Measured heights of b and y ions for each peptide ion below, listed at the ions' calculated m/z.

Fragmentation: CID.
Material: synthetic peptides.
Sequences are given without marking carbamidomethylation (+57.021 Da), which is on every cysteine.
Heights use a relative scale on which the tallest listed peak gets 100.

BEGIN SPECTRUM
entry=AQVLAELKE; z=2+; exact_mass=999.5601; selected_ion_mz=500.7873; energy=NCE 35
M/Z | Height [%] | label
148.060 | 11 | y(1)
200.103 | 54 | b(2)
276.155 | 20 | y(2)
299.171 | 39 | b(3)
389.239 | 16 | y(3)
401.239 | 7 | y(7)^2+
412.255 | 22 | b(4)
427.261 | 100 | b(8)^2+
465.269 | 8 | y(8)^2+
483.293 | 82 | b(5)
518.282 | 17 | y(4)
589.319 | 42 | y(5)
612.335 | 17 | b(6)
702.403 | 69 | y(6)
725.419 | 55 | b(7)
801.472 | 87 | y(7)
853.514 | 65 | b(8)
END SPECTRUM

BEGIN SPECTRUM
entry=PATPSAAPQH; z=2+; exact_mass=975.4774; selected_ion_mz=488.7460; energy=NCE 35
M/Z | Height [%] | label
156.077 | 6 | y(1)
169.097 | 16 | b(2)
270.145 | 44 | b(3)
354.177 | 8 | y(7)^2+
381.188 | 21 | y(3)
404.701 | 36 | y(8)^2+
452.225 | 10 | y(4)
454.230 | 2 | b(5)
523.262 | 3 | y(5)
525.267 | 5 | b(6)
596.304 | 10 | b(7)
610.294 | 6 | y(6)
707.347 | 100 | y(7)
808.395 | 21 | y(8)
821.415 | 7 | b(9)
879.432 | 2 | y(9)
END SPECTRUM

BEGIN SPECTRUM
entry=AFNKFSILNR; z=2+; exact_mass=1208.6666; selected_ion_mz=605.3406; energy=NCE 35
M/Z | Height [%] | label
175.119 | 2 | y(1)
219.113 | 5 | b(2)
289.162 | 4 | y(2)
333.156 | 6 | b(3)
402.246 | 11 | y(3)
439.266 | 6 | y(7)^2+
461.251 | 8 | b(4)
496.288 | 27 | y(8)^2+
515.330 | 10 | y(4)
569.822 | 6 | y(9)^2+
608.319 | 2 | b(5)
695.351 | 3 | b(6)
749.430 | 100 | y(6)
808.435 | 4 | b(7)
877.525 | 15 | y(7)
921.519 | 3 | b(8)
991.568 | 9 | y(8)
1035.562 | 1 | b(9)
END SPECTRUM

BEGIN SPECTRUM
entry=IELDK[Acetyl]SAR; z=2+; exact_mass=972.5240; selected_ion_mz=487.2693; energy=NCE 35
M/Z | Height [%] | label
175.119 | 4 | y(1)
243.134 | 38 | b(2)
246.156 | 3 | y(2)
333.188 | 9 | y(3)
356.218 | 6 | b(3)
366.206 | 20 | y(6)^2+
400.213 | 2 | b(7)^2+
430.727 | 5 | y(7)^2+
471.245 | 8 | b(4)
503.294 | 11 | y(4)
618.321 | 26 | y(5)
641.350 | 3 | b(5)
728.383 | 2 | b(6)
731.405 | 100 | y(6)
799.420 | 2 | b(7)
860.447 | 8 | y(7)
END SPECTRUM